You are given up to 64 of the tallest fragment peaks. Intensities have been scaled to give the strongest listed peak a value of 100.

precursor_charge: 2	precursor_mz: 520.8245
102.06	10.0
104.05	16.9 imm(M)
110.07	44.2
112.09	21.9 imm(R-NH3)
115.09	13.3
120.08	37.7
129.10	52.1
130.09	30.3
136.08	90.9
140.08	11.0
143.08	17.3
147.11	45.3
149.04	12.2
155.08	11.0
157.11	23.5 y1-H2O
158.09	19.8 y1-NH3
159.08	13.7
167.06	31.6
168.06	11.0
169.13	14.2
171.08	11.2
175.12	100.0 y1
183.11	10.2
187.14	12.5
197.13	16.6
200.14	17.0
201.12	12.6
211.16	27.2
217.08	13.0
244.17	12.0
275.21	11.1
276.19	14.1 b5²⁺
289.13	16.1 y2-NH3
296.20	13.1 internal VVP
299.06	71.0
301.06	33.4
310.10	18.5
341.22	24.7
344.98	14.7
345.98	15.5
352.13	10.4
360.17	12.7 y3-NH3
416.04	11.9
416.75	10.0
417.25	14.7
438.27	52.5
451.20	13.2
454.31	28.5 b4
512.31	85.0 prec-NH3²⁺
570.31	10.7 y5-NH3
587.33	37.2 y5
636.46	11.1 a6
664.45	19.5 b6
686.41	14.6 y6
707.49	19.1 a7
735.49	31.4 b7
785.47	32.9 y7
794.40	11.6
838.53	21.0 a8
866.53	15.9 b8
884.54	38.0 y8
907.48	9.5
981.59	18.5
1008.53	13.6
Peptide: RVVVPIAMR (0.99)
PTMs: none | Molecular formula: C46H85N15O10S | Precursor error: +1.9 ppm | Share of listed intensity explained: 39% | Cleavages seen: 8 of 8 | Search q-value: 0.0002 | Stretches of unproven order: none

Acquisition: Organism: Drosophila melanogaster. The enzyme used for digestion was trypsin. Instrument: Q Exactive, HCD.